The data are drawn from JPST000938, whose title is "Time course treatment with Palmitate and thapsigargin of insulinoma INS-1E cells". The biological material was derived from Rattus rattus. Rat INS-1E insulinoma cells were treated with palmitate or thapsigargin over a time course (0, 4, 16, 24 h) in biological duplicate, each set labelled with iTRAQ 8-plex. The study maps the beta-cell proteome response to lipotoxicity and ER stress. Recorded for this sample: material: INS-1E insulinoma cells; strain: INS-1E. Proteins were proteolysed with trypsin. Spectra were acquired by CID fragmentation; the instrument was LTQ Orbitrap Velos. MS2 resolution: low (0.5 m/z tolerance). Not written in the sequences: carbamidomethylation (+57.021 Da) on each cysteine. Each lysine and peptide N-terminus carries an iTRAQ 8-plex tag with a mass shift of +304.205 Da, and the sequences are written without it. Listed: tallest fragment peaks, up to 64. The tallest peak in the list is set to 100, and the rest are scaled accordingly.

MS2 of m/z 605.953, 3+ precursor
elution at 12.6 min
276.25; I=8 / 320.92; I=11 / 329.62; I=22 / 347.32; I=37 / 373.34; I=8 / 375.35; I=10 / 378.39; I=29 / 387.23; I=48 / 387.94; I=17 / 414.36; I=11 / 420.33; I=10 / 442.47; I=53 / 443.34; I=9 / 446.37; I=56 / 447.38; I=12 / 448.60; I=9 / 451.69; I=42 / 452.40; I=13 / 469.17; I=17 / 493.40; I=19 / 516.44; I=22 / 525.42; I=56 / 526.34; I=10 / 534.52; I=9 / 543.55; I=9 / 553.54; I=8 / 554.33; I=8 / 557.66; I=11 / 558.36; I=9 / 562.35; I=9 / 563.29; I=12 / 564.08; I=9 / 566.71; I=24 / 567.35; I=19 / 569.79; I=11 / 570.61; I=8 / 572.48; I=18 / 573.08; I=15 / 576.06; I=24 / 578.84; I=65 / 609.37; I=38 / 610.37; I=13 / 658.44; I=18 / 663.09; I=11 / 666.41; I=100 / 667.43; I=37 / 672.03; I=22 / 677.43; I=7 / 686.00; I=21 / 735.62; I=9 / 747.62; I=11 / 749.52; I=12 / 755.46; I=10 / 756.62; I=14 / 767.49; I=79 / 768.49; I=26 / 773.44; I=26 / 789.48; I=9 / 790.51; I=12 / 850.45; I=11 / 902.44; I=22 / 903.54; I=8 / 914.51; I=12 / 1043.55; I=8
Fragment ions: y2 +TR at 276.25 | y3 +A at 347.32 | y4 +V at 446.37 | y5 +Y at 609.37 | y6 +G at 666.41 | y7 +T at 767.49 | y8 +M[Oxidation] at 914.51 | y9 +E at 1043.55 | b1 +H at 442.47 | b3 +TD at 658.44 | b4 +D at 773.44 | b4 2+ at 387.23 | b5 +E at 902.44 | b5 2+ at 451.69 | b7 2+ +M[Oxidation]T at 576.06 | b9 2+ +GY at 686.00 | b10 2+ +V at 735.62 | b4-H2O at 755.46 | b6-H2O 2+ at 516.44 | a1 at 414.36 | b6 2+ or b2-H2O at 525.42 | b1 M+1 at 443.34 | y4 M+1 at 447.38 | y5 M+1 at 610.37 | y6 M+1 at 667.43 | y7 M+1 at 768.49 | b5 M+1 at 903.54
Putative peptide: HTDDEM[Oxidation]TGYVATR
Est. probability: 99%
PTMs: oxidation on M6
Formula: C68[13C]7H118N21[15N]O28S
Bond coverage: 10 of 12
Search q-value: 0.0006
From protein: Mitogen-activated protein kinase 14 (Mapk14, P70618)
Position in protein: 174-186
Precursor neutral mass: 1814.837 Da
Order not fixed by the main ion series: T2-D3, T12-R13